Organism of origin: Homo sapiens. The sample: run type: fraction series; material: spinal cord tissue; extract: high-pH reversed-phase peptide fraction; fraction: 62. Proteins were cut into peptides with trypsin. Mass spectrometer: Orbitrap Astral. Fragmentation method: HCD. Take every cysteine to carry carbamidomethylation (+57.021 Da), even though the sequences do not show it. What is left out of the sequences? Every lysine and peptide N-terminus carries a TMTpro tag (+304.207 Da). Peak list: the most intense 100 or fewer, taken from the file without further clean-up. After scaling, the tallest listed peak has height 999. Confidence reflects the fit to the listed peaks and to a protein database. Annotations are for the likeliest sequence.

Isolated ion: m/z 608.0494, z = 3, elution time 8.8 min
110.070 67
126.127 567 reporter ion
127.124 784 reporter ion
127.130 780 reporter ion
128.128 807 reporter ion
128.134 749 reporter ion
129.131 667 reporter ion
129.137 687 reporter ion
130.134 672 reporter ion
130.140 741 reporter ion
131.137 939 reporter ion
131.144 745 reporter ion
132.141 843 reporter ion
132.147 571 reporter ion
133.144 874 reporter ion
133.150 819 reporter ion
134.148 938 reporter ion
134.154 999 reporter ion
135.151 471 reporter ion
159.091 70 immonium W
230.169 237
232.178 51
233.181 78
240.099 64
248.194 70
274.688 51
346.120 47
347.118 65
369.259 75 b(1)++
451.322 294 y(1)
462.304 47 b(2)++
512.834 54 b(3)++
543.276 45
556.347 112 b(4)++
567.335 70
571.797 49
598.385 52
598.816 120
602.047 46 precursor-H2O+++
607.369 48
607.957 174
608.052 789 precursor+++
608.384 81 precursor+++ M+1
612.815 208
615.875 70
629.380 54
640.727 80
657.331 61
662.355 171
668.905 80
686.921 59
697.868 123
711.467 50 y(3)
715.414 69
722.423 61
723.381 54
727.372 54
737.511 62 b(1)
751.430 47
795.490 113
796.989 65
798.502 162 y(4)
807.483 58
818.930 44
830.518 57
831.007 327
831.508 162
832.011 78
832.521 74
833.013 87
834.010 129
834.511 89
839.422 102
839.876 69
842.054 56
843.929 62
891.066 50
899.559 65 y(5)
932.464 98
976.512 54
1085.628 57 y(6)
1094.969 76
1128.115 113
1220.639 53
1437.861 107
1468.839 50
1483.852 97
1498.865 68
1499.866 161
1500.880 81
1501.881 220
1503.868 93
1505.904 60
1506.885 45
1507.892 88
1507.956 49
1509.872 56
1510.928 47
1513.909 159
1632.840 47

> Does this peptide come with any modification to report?
No modification to report.

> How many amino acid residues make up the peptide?
Residue count: 7.

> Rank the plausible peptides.
- KWTSFLK, 99%